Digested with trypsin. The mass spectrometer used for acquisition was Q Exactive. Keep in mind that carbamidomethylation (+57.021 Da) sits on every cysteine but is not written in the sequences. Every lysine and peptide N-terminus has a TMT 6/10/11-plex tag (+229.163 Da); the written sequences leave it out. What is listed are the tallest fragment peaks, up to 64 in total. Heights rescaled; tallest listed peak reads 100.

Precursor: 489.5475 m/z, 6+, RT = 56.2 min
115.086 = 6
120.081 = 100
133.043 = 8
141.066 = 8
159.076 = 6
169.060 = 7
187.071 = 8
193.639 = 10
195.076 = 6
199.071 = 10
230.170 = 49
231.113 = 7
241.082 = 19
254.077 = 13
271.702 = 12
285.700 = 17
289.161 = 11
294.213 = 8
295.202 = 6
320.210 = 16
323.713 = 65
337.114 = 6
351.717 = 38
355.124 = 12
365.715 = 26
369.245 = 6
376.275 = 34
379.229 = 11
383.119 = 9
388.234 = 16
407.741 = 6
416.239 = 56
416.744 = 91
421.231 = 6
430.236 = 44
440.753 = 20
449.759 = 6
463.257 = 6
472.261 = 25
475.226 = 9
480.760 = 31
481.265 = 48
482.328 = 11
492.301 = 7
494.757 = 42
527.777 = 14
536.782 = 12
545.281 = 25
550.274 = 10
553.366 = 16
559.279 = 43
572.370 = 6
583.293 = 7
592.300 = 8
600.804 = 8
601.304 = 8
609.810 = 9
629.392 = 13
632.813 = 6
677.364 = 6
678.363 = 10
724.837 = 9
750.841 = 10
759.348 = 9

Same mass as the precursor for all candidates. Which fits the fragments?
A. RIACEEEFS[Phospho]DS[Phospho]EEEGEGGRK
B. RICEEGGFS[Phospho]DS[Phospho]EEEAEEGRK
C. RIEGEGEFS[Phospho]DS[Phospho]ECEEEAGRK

A

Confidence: 0.99
Peak labels: 120.08 (imm F), 416.74 (y6²⁺), 323.71 (y4²⁺), 230.17 (cleaved tag), 481.27 (y7²⁺), 430.24 (b5²⁺), 559.28 (b7²⁺), 494.76 (b6²⁺), 376.28 (y1), 365.72 (b4²⁺), 472.26 (y7-H2O²⁺), 285.70 (b3²⁺), 388.23 (y5²⁺), 553.37 (b3-NH3), 629.39 (y4-NH3), 536.78 (y8-H2O²⁺), 482.33 (b2-NH3), 379.23 (y5-H2O²⁺), 550.27 (b7-H2O²⁺), 193.64 (b1²⁺), 724.84 (b10-H3PO4²⁺), 133.04 (imm C(cam)), 601.30 (y9-H2O²⁺), 187.07 (int(EG)), 169.06 (int(EG-H2O)), 159.08 (int(EG-CO)), 407.74 (y6-H2O²⁺), 295.20 (y3²⁺), 421.23 (b5-H2O²⁺), 632.81 (b8²⁺), 572.37 (y3-NH3)